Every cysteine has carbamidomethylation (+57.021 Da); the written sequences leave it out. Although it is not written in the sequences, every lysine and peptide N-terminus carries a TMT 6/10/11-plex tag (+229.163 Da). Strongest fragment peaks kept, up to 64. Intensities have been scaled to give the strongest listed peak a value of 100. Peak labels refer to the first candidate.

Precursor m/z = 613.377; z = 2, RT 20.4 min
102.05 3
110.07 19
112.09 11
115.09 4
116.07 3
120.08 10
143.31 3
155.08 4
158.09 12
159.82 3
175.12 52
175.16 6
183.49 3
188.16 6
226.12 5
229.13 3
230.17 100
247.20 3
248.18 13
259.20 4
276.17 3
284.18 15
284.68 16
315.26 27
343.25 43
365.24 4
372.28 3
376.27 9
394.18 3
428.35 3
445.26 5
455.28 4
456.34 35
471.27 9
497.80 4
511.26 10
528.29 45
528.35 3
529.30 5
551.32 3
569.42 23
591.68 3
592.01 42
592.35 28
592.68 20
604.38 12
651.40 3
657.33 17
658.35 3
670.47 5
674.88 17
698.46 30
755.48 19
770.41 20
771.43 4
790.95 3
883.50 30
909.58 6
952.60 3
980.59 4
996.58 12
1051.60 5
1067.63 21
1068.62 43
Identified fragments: 175.12 -> y1 +R; 471.27 -> y5; 528.29 -> y6 +G; 657.33 -> y7 +E; 770.41 -> y8 +I; 883.50 -> y9 +L; 343.25 -> b1 +L; 456.34 -> b2 +L; 569.42 -> b3 +I; 698.46 -> b4 +E; 755.48 -> b5 +G; 980.59 -> b8 +PGA; 158.09 -> y1-NH3; 229.13 -> y2-NH3; 511.26 -> y6-NH3; 315.26 -> a1; 428.35 -> a2; 952.60 -> a8; 604.38 -> p-H2O^2; 155.08 -> internal GP; 226.12 -> internal PGA; 102.05 -> imm. E; 112.09 -> imm. R-NH3; 230.17 -> cleaved tag
Leading candidate: LLIEGPGAAR, 0.99
Modified residues: only the fixed ones | Elemental formula: C52[13C]4H97N14[15N]O15 | Explained intensity: 59% | Cleavages seen: 7 of 9 | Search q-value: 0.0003 | Source protein: Cell division protein FtsQ (ftsQ, A0A3T1CH02) | Position in protein: 193-202 | Taxon: Qipengyuania flava

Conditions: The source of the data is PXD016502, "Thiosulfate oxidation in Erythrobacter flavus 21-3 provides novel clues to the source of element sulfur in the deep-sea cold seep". The sample under study is from Qipengyuania flava. Sample details: strain: 21-3; genome: CP032228; material: cells; genotype: wild type; medium: 2216E marine broth in artificial seawater. Protease: trypsin. Tandem mass spectra were obtained on Q Exactive Plus by means of HCD fragmentation.